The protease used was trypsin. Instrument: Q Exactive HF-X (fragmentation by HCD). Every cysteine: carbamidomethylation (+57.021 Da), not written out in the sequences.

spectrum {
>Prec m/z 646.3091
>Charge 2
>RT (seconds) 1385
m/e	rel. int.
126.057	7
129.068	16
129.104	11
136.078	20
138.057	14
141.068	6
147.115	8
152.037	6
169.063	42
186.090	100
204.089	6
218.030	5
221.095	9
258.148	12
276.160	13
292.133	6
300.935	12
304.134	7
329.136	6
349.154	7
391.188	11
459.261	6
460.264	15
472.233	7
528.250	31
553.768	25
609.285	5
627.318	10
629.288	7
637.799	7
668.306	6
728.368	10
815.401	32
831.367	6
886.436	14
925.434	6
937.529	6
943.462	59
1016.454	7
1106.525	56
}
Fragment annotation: y1 +K = 147.115; y2 +E = 276.160; y3 +D = 391.188; y4 +H = 528.250; y5 +V = 627.318; y6 +T = 728.368; y7 +S = 815.401; y8 +A = 886.436; y9 +G = 943.462; y9(2+) = 472.233; y10 +Y = 1106.525; y10(2+) = 553.768; b2 +GQ = 186.090; b3 +Y = 349.154; b10 = 1016.454; y1-H2O = 129.104; y2-H2O = 258.148; y11-NH3(2+) = 609.285; b2-NH3 = 169.063; precursor-NH3(2+) = 637.799; int(GA) = 129.068; int(YG) = 221.095; int(QY) = 292.133; imm(Y) = 136.078
Leading candidate: GQYGASTVHDEK (99%)
Chemical formula: C54H82N16O21; Monoisotopic mass: 1290.5840 Da; Precursor error: +15.2 ppm; Explained intensity: 81%; Cleavages seen: 10 of 11; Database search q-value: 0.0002; Protein match: Glucose-6-phosphate 1-dehydrogenase (zwf, A0AAW8R9P3); Residues: 288-299; Taxon: Carnobacterium divergens; Measured neutral mass: 1290.604 Da